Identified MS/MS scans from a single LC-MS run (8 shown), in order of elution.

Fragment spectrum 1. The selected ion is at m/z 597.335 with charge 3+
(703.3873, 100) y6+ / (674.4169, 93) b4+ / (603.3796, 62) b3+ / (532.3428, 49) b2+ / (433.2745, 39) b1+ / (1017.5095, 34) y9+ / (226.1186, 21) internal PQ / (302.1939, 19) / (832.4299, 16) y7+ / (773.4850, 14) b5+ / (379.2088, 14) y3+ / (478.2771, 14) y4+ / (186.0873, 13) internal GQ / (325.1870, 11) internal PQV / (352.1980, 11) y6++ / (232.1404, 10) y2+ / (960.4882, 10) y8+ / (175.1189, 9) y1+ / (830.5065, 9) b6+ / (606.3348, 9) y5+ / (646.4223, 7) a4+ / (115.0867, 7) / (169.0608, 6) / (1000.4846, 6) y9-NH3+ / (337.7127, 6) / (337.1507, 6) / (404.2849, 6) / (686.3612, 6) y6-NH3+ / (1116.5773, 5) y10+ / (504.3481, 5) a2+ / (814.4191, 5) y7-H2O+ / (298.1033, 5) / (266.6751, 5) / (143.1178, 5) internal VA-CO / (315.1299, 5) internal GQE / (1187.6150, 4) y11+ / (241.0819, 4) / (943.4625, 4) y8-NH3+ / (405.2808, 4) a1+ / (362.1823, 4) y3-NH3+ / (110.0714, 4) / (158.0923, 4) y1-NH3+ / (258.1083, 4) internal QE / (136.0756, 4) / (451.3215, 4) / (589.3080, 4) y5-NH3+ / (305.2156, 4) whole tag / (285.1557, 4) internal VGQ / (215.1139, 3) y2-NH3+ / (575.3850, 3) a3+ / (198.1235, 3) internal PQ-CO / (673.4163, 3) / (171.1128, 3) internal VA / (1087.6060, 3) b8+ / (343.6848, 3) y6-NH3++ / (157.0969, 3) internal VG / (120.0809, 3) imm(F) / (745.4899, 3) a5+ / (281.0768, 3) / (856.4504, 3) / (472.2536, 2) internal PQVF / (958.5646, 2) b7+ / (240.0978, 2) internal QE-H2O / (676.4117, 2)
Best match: [TMTpro]-QVAAVGQEPQVFGR
Match probability: 99%
Other candidates: nothing close
Mods: a TMTpro tag on the N-terminus | Calculated monoisotopic mass: 1788.9807 Da | Intensity explained: 88% | Backbone bonds with an ion: 13 of 13 | Protein: Antigen peptide transporter 1 (TAP1, Q03518) | Location: 580-593

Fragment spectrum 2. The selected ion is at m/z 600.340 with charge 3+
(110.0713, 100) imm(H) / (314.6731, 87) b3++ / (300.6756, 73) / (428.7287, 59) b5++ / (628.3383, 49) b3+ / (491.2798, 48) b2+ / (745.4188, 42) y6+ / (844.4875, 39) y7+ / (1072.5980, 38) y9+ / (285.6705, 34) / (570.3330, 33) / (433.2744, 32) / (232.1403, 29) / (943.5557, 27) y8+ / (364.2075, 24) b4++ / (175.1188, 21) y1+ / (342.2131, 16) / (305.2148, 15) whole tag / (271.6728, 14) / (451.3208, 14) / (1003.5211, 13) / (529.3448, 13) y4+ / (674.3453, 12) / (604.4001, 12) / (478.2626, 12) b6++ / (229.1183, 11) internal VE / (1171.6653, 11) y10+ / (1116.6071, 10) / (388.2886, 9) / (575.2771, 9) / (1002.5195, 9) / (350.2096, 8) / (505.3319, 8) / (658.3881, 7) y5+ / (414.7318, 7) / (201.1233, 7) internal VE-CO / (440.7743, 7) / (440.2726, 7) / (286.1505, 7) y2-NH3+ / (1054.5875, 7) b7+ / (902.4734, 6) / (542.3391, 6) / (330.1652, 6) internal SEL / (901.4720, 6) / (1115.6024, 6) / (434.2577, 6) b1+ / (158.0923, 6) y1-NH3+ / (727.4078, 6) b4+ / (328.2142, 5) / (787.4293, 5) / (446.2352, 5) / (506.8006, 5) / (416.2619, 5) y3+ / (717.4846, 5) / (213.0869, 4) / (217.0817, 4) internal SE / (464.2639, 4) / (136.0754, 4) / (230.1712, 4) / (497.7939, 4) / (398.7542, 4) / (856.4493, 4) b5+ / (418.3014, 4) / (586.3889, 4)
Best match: [TMTpro]-EGHVEVVSELLQR
Match probability: 99%
Other candidates: nothing close
Mods: a TMTpro tag on the N-terminus | Calculated monoisotopic mass: 1797.9910 Da | Intensity explained: 60% | Backbone bonds with an ion: 11 of 12 | Protein: Ankyrin-3 (ANK3, Q12955) | Location: 84-96

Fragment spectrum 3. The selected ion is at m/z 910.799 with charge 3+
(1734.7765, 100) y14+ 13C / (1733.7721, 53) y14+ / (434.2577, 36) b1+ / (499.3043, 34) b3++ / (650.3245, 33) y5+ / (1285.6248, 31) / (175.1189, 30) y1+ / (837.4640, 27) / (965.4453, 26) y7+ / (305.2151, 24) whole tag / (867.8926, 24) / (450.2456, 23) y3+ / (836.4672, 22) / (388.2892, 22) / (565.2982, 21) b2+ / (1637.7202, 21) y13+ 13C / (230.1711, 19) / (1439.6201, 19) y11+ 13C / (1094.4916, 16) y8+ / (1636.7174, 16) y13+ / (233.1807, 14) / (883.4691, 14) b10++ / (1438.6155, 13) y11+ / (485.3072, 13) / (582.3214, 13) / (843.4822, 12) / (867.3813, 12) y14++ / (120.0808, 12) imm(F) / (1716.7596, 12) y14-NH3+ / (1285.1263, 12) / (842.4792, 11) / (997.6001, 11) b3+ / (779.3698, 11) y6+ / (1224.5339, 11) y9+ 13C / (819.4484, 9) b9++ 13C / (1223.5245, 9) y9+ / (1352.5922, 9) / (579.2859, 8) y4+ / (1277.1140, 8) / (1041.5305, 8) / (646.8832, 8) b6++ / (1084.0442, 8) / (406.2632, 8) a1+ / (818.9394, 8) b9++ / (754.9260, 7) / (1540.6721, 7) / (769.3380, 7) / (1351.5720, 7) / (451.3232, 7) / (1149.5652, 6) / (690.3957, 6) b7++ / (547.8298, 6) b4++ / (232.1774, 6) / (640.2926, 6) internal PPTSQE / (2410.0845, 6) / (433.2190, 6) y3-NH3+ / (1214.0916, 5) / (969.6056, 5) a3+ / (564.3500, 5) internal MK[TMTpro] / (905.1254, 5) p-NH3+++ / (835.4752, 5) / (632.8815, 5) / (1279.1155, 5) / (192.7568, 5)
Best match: [TMTpro]-EMK[TMTpro]PPTSQEEWEAEFQR
Match probability: 99%
Other candidates: nothing close
Mods: a TMTpro tag on the N-terminus and a TMTpro tag on K3 | Calculated monoisotopic mass: 2729.3616 Da | Intensity explained: 66% | Backbone bonds with an ion: 14 of 16 | Protein: Heme A synthase COX15 (COX15, Q7KZN9) | Location: 107-123

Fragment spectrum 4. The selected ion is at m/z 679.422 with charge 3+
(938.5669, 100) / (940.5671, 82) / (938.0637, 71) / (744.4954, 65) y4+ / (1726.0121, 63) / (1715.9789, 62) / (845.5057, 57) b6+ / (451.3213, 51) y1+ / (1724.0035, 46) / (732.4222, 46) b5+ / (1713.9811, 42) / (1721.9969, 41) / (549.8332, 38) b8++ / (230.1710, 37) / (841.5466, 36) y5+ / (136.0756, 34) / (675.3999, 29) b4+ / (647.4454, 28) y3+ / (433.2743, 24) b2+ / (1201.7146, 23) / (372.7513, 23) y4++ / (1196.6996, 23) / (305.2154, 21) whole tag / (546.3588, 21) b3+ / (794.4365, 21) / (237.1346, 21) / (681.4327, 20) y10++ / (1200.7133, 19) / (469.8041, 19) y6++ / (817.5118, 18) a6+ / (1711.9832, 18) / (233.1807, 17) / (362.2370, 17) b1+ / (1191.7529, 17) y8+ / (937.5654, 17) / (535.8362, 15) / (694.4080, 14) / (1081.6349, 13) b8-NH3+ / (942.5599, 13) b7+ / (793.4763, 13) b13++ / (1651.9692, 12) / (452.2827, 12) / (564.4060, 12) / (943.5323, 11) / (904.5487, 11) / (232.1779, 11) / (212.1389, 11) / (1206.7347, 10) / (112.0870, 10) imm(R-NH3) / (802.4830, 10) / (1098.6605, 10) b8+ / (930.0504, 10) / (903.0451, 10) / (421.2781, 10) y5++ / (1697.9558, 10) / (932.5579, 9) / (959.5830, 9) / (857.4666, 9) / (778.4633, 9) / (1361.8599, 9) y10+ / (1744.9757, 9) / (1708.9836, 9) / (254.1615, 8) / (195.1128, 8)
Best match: [TMTpro]-GALEGLPRPPPPVK[TMTpro]
Match probability: 99%
Other candidates: nothing close
Mods: a TMTpro tag on the N-terminus and a TMTpro tag on K14 | Calculated monoisotopic mass: 2035.2439 Da | Intensity explained: 39% | Backbone bonds with an ion: 12 of 13 | Protein: Xaa-Arg dipeptidase (PM20D2, Q8IYS1) | Location: 142-155

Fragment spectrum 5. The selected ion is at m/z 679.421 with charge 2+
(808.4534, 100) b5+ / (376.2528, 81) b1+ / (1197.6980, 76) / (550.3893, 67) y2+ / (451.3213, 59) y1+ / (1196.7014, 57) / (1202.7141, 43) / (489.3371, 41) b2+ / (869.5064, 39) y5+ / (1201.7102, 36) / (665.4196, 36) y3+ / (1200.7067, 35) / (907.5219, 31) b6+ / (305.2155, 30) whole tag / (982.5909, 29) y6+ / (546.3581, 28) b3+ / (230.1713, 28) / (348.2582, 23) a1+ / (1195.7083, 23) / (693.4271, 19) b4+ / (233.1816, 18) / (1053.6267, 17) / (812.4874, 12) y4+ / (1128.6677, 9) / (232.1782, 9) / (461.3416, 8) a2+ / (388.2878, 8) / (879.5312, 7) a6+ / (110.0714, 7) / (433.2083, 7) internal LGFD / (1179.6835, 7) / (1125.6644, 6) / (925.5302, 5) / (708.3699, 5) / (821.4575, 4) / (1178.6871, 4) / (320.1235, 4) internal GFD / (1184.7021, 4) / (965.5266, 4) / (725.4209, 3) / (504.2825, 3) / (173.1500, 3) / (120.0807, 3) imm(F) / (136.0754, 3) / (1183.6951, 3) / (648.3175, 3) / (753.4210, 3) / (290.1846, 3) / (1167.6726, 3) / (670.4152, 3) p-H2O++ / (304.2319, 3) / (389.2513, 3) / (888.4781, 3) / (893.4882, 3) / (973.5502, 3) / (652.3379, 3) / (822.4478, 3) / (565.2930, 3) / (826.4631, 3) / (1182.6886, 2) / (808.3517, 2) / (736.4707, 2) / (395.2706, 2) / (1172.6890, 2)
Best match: [TMTpro]-ALGFDVK[TMTpro]
Match probability: 99%
Other candidates: nothing close
Mods: a TMTpro tag on the N-terminus and a TMTpro tag on K7 | Calculated monoisotopic mass: 1356.8262 Da | Intensity explained: 57% | Backbone bonds with an ion: 6 of 6 | Protein: Centrin-3 (CETN3, O15182) | Location: 56-62

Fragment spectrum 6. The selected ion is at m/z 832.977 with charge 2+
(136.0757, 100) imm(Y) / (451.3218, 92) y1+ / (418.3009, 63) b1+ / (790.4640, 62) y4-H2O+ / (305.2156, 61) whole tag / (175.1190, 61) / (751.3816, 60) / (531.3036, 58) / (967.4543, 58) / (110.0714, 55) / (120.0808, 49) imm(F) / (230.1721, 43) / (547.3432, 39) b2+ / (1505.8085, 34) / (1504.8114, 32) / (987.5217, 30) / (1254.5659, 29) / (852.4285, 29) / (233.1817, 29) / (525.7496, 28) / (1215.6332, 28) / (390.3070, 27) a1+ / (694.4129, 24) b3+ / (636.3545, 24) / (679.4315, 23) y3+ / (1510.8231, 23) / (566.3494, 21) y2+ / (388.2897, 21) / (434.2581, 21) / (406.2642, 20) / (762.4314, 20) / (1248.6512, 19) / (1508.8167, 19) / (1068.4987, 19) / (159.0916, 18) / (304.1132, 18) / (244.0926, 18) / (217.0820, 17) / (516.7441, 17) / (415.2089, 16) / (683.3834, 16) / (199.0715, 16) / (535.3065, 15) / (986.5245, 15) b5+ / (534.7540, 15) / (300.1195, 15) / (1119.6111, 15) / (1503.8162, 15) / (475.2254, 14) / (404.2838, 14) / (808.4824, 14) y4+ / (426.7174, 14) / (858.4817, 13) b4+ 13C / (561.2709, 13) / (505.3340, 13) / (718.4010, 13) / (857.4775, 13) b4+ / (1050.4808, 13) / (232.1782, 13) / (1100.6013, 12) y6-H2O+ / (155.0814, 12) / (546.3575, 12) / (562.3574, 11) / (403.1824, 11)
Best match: [TMTpro]-IEFYELDK[TMTpro]
Match probability: 99%
Other candidates: nothing close
Mods: a TMTpro tag on the N-terminus and a TMTpro tag on K8 | Calculated monoisotopic mass: 1663.9318 Da | Intensity explained: 36% | Backbone bonds with an ion: 7 of 7 | Protein: Phosphomannomutase 2 (PMM2, O15305) | Location: 142-149

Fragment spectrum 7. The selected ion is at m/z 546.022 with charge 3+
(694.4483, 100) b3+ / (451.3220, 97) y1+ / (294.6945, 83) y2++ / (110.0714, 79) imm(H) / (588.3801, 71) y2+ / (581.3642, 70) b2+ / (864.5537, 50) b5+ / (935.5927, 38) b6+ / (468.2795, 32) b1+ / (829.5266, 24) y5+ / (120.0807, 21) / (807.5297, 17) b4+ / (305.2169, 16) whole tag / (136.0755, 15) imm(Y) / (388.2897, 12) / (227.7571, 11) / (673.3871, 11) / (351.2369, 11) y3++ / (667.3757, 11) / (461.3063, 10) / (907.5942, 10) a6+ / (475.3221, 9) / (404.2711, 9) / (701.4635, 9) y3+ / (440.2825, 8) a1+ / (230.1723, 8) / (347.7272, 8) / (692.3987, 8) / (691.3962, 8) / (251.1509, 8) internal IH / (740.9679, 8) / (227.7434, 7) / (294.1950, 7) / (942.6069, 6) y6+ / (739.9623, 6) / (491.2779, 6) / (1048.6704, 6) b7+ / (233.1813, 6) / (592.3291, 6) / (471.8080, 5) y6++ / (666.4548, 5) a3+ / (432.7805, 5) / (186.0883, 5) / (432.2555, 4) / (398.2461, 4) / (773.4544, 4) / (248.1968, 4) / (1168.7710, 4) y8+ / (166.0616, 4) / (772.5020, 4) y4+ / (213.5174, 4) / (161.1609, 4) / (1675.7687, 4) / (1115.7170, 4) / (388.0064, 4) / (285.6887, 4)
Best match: [TMTpro]-YLLLGAIHK[TMTpro]
Match probability: 99%
Other candidates: nothing close
Mods: a TMTpro tag on the N-terminus and a TMTpro tag on K9 | Calculated monoisotopic mass: 1635.0369 Da | Intensity explained: 77% | Backbone bonds with an ion: 8 of 8 | Protein: Tetratricopeptide repeat protein 39C (TTC39C, Q8N584) | Location: 488-496

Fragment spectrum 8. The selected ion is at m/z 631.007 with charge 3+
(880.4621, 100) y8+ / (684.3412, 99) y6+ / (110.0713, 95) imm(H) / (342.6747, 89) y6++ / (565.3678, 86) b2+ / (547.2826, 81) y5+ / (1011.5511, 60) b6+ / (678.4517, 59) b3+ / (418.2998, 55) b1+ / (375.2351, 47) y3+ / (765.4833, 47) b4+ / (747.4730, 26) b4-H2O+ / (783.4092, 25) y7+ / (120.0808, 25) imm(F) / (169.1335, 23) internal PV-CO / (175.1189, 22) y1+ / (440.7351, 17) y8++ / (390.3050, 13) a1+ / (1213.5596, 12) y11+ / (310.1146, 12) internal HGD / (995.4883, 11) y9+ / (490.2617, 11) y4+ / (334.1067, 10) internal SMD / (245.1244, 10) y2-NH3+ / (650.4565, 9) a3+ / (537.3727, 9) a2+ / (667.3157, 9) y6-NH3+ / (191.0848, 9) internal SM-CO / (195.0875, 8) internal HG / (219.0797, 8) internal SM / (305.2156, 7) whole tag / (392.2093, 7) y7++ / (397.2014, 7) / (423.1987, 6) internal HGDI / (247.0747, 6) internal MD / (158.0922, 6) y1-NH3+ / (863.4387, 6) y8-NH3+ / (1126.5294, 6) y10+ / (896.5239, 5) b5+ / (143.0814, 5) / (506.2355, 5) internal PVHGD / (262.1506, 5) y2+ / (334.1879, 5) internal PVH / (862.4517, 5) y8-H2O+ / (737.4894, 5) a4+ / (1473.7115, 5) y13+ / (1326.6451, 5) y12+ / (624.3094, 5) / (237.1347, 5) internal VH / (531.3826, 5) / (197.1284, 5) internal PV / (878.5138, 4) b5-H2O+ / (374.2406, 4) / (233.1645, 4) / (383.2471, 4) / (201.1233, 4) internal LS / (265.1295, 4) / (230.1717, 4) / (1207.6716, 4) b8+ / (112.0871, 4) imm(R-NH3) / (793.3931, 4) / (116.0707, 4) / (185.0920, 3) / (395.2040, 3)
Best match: [TMTpro]-LFLSMDPVHGDISR
Match probability: 99%
Other candidates: nothing close
Mods: a TMTpro tag on the N-terminus | Calculated monoisotopic mass: 1889.9994 Da | Intensity explained: 95% | Backbone bonds with an ion: 13 of 13 | Protein: Midasin (MDN1, Q9NU22) | Location: 2288-2301

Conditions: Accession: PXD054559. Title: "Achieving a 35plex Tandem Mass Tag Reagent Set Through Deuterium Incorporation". Species of origin: Homo sapiens. The study extends TMTpro isobaric tagging to a 35-plex set by adding deuterium-containing reporter variants, normalising non-deuterated and deuterated channels as separate sub-plexes joined by a bridge channel. The approach was applied to compare protein expression between human cell lines and to a cysteine chemoproteomics experiment for compounds binding Pin1 cysteine-113. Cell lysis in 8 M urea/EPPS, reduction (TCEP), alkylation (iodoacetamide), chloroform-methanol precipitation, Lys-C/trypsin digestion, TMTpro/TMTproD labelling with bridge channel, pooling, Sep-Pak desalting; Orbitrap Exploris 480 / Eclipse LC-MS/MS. Sample details: material: cells. Proteins were subjected to digestion with trypsin. Fragmentation | HCD.